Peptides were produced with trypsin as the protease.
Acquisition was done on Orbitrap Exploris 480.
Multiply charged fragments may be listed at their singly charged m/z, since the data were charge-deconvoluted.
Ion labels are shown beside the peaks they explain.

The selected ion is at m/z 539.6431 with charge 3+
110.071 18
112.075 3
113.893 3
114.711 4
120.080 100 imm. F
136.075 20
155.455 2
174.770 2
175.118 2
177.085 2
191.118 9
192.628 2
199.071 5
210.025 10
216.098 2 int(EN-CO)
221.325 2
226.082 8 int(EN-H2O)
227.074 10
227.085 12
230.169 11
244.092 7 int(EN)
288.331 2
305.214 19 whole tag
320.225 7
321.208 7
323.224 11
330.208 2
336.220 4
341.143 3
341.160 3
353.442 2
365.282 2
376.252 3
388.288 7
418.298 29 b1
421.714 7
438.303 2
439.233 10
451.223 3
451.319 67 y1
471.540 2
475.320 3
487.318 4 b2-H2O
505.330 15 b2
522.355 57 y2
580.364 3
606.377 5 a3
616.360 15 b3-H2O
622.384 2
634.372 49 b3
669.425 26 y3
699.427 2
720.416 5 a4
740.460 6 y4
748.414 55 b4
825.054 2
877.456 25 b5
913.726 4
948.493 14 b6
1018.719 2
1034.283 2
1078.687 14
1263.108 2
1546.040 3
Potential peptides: {"[TMTpro]-LSENEAFAK[TMTpro]": 0.99}
PTMs: a TMTpro tag on the N-terminus and a TMTpro tag on K9
Formula: C60[13C]14H119N13[15N]4O22
Calculated monoisotopic mass: 1615.9067 Da
Error: +0.5 ppm
Share of listed intensity explained: 68%
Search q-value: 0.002